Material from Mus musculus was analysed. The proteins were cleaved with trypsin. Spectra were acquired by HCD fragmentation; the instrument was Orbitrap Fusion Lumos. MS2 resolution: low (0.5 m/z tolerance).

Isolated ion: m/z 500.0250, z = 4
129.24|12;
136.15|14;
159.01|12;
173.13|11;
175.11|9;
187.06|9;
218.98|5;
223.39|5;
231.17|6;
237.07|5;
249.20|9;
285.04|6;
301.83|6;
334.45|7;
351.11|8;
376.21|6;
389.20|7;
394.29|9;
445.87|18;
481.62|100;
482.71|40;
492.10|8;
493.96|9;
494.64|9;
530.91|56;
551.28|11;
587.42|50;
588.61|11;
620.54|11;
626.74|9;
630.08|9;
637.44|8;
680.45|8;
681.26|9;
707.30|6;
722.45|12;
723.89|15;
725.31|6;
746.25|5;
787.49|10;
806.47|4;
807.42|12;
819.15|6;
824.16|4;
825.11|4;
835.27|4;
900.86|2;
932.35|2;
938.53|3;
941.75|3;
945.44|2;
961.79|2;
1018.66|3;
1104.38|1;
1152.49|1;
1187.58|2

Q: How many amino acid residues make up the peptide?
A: A total of 18 residues.

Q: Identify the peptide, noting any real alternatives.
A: VHNSLSSVLVALTTERDR
How sure: very strong
Alternatives: none found

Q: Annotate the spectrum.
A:
* 175.11 = y1+
* 237.07 = b2+
* 351.11 = b3+
* 389.20 = y6++
* 445.87 = y7++
* 481.62 = y8++
* 530.91 = y9++
* 551.28 = b5+
* 587.42 = y10++
* 680.45 = y12++
* 707.30 = b7-H2O+
* 723.89 = y13++
* 725.31 = b7+
* 806.47 = b8-H2O+
* 807.42 = b8-NH3+
* 824.16 = y15++

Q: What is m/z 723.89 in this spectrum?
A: The ion at m/z 723.89 is y13++, corresponding to the last 13 residues (SSVLVALTTERDR), charge 2+.

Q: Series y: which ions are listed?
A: y1, y6, y7, y8, y9, y10, y12, y13 and y15.

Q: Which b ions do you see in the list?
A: b2, b3, b5 and b7.